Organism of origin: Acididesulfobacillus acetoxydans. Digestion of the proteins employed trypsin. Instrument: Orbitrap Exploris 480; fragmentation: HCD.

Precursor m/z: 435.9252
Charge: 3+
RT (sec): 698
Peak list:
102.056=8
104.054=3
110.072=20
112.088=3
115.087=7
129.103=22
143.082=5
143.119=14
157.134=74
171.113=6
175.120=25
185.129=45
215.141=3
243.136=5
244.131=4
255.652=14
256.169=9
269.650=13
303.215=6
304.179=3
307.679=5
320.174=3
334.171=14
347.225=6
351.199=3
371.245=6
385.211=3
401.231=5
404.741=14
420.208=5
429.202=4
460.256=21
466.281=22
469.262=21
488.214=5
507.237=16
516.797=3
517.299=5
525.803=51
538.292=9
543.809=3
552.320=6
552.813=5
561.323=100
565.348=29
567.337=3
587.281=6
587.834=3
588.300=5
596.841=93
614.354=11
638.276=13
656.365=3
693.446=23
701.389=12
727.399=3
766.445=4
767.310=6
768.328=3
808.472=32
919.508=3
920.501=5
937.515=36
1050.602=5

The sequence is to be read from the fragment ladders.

Precursor: m/z 435.9252; charge: 3+; neutral mass: 1304.754 Da.

The y ladder begins at 19.018 (water plus a proton) and is read from the C-terminus:
y1 175.120: +156.102 = R
y2 303.215: +128.095 = K
y3 466.281: +163.066 = Y
y4 565.348: +99.067 = V
y5 693.446: +128.098 = K
y6 808.472: +115.026 = D
y7 937.515: +129.043 = E
y8 1050.602: +113.087 = L/I
End of the y ladder to MH+: 255.16 = a gap that may be R + V (this step gives no order)

b series, reading in from the N-terminus, initial value a proton (1.007):
b2 185.129: +184.122 = a gap that may be A + L/I (this step gives no order)
b3 256.169: +71.040 = A

So far the sequence reads [184.122 Da]ALEDKVYKR, with masses in place of the unread parts. L stands for leucine or isoleucine, which have the same mass.

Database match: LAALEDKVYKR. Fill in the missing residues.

LA weighs 184.121, for the gap of 184.122.
Calculated mass 1304.745 Da; observed 1304.754 Da.

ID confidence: very high
Annotation: 102.056 [E immonium] | 112.088 [R-NH3 immonium] | 115.087 [int(AA-CO)] | 143.082 [int(AA)] | 157.134 [a2+] | 175.120 [y1+] | 185.129 [b2+] | 215.141 [int(LE-CO)] | 243.136 [int(LE)] | 244.131 [int(DK)] | 256.169 [b3+] | 303.215 [y2+] | 347.225 [y5++] | 385.211 [int(AALE)] | 404.741 [y6++] | 429.202 [int(ALED)] | 460.256 [y7-H2O++] | 466.281 [y3+] | 469.262 [y7++] | 516.797 [y8-H2O++] | 525.803 [y8++] | 552.320 [y9-H2O++] | 552.813 [y9-NH3++] | 561.323 [y9++] | 565.348 [y4+] | 587.834 [y10-H2O++] | 596.841 [y10++] | 693.446 [y5+] | 808.472 [y6+] | 919.508 [y7-H2O+] | 937.515 [y7+] | 1050.602 [y8+]
Probable second peptide in the scan: RFPHEMSGGMR (3+, m/z 435.54): 304.179 [b2+] | 401.231 [b3+] | 420.208 [y4+] | 507.237 [y5+] | 538.292 [b4+] | 638.276 [y6+]